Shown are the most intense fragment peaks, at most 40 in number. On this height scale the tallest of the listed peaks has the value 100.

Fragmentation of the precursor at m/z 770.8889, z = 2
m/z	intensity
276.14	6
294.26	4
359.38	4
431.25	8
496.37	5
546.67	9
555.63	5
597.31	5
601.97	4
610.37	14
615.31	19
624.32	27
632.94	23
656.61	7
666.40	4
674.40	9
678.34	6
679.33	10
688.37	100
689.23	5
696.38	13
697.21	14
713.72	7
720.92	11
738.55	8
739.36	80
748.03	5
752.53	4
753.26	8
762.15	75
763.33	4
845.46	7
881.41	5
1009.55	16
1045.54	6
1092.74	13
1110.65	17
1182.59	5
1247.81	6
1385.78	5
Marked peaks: 688.37 [b10²⁺]; 762.15 [precursor-H2O²⁺]; 624.32 [b9²⁺]; 615.31 [b9-H2O²⁺]; 1110.65 [b8]; 1009.55 [b7]; 696.38 [b4]; 1092.74 [b8-H2O]; 431.25 [y3]; 845.46 [y7]; 1045.54 [y9]; 1247.81 [b9]; 678.34 [b4-H2O]; 276.14 [y2-H2O]; 1182.59 [y10]; 881.41 [b6]; 496.37 [b2]; 597.31 [b3]; 294.26 [y2]; 359.38 [b1]
Interpretation: (tmt)-EHTVANQTHQF, 0.99
Mods: a TMT 6/10/11-plex tag on the N-terminus
Theoretical neutral mass: 1539.7633 Da
Precursor mass error: -0.0 ppm
Bonds covered: 9 of 10
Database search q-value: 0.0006
Protein: Eukaryotic translation initiation factor 3 subunit B (PAPYR_5684, A0ABQ8UJ95)
Precursor neutral mass: 1539.763 Da
Stretches of unproven order: A5-N6

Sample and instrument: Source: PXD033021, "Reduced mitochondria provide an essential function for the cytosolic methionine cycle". Organism of origin: Paratrimastix pyriformis. Sample details: material: cells; tmt channels: differential centrifugation subcellular fractions (LOPIT). Protease used: trypsin. How were the spectra acquired? On Orbitrap Fusion, using CID. The fragment scans are low resolution (about ±0.5 m/z).